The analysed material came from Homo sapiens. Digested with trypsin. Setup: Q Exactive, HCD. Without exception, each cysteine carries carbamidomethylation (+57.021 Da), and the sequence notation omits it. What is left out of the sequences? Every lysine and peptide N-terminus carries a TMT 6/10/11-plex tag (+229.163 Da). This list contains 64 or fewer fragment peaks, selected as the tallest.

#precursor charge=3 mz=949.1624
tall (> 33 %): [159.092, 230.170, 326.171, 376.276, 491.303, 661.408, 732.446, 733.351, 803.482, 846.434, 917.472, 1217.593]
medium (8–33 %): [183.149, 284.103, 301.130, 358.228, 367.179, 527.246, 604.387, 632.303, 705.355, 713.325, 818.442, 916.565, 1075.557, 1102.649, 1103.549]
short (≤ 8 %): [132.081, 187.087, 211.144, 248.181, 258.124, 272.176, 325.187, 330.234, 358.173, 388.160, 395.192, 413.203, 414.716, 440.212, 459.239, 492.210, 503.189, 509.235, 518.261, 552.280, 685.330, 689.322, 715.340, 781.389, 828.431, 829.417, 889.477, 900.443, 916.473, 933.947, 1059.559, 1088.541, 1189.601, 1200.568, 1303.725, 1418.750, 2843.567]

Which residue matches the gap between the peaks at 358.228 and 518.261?
Observed difference: 160.033. Matching residue: cysteine (C) with carbamidomethylation. Residue mass: 160.031.

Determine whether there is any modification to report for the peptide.
Modifications to report: none.

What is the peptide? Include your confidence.
QCNTLAWNPLDSNWLAAGLDK (confidence 0.99)

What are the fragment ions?
917.472 b6; 376.276 y1; 661.408 y4; 1217.593 b8; 803.482 y6; 846.434 b5; 732.446 y5; 230.170 intact tag; 159.092 imm W; 733.351 b4; 491.303 y2; 326.171 int(PLD); 1103.549 b7; 916.565 y7; 604.387 y3; 183.149 int(PL-CO); 527.246 int(PLDSN); 818.442 a5; 632.303 b3; 358.228 b1; 301.130 int(WN); 713.325 int(PLDSNW); 1075.557 a7; 705.355 a4; 1102.649 y8; 715.340 b4-H2O; 413.203 int(PLDS); 211.144 int(PL); 1189.601 a8; 518.261 b2; 1200.568 b8-NH3; 828.431 b5-H2O; 440.212 int(NPLD); 330.234 a1; 889.477 a6; 503.189 int(DSNW); 1303.725 y10; 1418.750 y11; 258.124 int(AW); 388.160 int(SNW); 900.443 b6-NH3; 325.187 int(NPL)

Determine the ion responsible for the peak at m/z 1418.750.
That peak, m/z 1418.750, is y11: the last 11 residues (DSNWLAAGLDK), charge 1+.

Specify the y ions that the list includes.
y1, y2, y3, y4, y5, y6, y7, y8, y10 and y11.

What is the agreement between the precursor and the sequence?
Calculation gives m/z 949.1618, hence an error of +0.7 ppm.

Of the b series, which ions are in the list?
b1, b2, b3, b4, b5, b6, b7 and b8.